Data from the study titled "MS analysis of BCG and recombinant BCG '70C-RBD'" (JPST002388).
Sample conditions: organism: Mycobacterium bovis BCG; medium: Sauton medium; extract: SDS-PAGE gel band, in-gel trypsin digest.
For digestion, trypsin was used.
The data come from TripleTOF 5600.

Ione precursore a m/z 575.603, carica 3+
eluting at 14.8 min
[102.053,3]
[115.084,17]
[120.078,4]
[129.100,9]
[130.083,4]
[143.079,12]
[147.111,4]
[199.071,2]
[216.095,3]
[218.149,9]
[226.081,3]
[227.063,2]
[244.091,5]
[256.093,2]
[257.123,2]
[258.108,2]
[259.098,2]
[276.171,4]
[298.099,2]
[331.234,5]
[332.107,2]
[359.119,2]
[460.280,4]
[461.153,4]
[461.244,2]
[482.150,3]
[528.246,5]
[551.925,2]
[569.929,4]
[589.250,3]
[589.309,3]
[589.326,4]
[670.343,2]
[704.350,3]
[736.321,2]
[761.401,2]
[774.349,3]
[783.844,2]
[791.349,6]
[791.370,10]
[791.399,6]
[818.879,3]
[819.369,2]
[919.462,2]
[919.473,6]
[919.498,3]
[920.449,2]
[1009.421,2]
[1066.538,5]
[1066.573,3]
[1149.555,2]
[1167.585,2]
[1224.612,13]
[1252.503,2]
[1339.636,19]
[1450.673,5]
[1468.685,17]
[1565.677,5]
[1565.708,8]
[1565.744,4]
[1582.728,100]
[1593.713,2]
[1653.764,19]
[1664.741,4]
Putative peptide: AANEDGTFKSDEELAK (0.99)
Chemical formula: C72H113N19O30
Explained intensity: 76%
Bond coverage: 15 of 15
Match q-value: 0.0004
Precursor neutral mass: 1723.787 Da
Peaks accounted for: y14+ at 1582.728 | y12+ at 1339.636 | y15+ at 1653.764 | y13+ at 1468.685 | a2+ at 115.084 | y11+ at 1224.612 | b2+ at 143.079 | y7+ at 791.370 | y2+ at 218.149 | y14-NH3+ at 1565.708 | y8+ at 919.473 | y9+ at 1066.538 | y13-H2O+ at 1450.673 | y3+ at 331.234 | internal NE at 244.091 | y14+++ at 528.246 | p-NH3+++ at 569.929 | y1+ at 147.111 | y5+ at 589.326 | internal SDEE at 461.153 | internal FK at 276.171 | y4+ at 460.280 | y15-NH3++ at 818.879 | y6+ at 704.350 | y7-NH3+ at 774.349 | internal NE-H2O at 226.081 | b3+ at 257.123 | internal SDE at 332.107 | y15+++ at 551.925 | internal NED at 359.119 | y10+ at 1167.585